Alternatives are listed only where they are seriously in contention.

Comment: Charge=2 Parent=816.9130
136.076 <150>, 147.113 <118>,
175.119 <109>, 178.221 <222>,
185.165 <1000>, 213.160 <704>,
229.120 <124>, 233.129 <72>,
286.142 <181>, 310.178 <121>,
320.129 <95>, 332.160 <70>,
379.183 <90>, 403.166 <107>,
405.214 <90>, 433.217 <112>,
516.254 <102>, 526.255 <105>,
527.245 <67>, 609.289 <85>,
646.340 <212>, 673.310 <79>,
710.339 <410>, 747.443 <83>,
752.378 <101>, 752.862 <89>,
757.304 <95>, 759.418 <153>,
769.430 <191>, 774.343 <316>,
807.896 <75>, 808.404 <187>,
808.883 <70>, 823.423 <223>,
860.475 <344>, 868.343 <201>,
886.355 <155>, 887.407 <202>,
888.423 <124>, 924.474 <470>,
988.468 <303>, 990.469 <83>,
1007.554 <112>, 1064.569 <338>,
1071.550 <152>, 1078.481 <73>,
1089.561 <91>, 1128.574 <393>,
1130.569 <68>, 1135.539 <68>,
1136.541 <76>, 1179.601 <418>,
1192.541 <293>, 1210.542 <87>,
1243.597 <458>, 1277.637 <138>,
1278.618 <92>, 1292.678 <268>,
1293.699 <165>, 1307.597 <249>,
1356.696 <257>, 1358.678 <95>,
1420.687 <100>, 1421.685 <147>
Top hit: LVIDGFTITM(ox)FGM(ox)R, 0.99
Mods: oxidation on M10 and oxidation on M13
Chemical formula: C73H117N17O21S2
Precursor error: +3.9 ppm
Explained intensity: 51%
Residues whose order the peaks leave open: L1-V2, T9-M10, G12-M13
Peak assignments:
ion	m/z
y1	175.119
y3	379.183
y4	526.255
y6	774.343
y7	887.407
y8	988.468
y9	1135.539
y10	1192.541
y11	1307.597
y12	1420.687
b2	213.160
y5-CH4SO	609.289
y6-CH4SO	710.339
y6-NH3	757.304
y7-CH4SO	823.423
y8-CH4SO	924.474
y11-CH4SO	1243.597
b10-H2O	1089.561
a2	185.165
precursor-H2O++	807.896
precursor-NH3++	808.404
internal IDG	286.142
internal DGF	320.129
y9 13C	1136.541
y12 13C	1421.685

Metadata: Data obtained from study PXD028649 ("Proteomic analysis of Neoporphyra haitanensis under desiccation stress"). The specimen is from Pyropia haitanensis. Freeze-dried thalli lysed in SDT buffer, acetone-precipitated, trypsin-digested, desalted; peptides fractionated and analysed by nano-LC (Easy-nLC 1200, PepMap C18) MS/MS on an Orbitrap Fusion Lumos; label-free quantification. Recorded for this sample: material: thalli; treatment: hydrated (control). Digested with trypsin. Acquisition details: instrument Orbitrap Fusion Lumos, fragmentation HCD.